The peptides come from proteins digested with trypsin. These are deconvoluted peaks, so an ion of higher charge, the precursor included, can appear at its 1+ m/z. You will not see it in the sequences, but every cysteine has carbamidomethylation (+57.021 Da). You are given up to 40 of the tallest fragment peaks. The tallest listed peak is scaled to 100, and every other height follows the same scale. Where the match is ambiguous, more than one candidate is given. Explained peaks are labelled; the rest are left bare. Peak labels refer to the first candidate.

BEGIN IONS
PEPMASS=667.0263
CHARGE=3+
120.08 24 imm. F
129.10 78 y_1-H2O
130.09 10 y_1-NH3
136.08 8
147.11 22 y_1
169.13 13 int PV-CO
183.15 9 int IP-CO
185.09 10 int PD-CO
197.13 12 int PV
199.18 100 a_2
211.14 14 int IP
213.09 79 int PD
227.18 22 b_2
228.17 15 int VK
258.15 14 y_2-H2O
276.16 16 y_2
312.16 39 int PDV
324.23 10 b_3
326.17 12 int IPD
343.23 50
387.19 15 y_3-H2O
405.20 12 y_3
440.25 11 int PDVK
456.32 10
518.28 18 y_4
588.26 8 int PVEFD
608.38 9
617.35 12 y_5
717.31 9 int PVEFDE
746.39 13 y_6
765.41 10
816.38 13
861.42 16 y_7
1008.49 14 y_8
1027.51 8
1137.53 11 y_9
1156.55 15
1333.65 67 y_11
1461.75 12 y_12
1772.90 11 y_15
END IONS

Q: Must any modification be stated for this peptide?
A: No modification to report.

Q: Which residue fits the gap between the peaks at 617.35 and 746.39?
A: The interval measures 129.04 and matches glutamate (E), residue mass 129.04.

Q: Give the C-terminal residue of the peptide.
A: Lysine (K)

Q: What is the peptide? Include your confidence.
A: IIPDVKPVEFDEVIEEK
Assignment confidence: 99%

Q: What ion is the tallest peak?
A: m/z: 199.18 | Ion: a_2 | Description: the first 2 residues (II), charge 1+, minus CO

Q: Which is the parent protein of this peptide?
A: Venom dipeptidyl peptidase 4 (LOC118273300, A0A9R0DQR8, Spodoptera frugiperda), residues 518 to 534 (other genes whose proteins hold it: 2).

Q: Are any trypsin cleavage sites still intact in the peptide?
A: Zero.

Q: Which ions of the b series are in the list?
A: b2 and b3.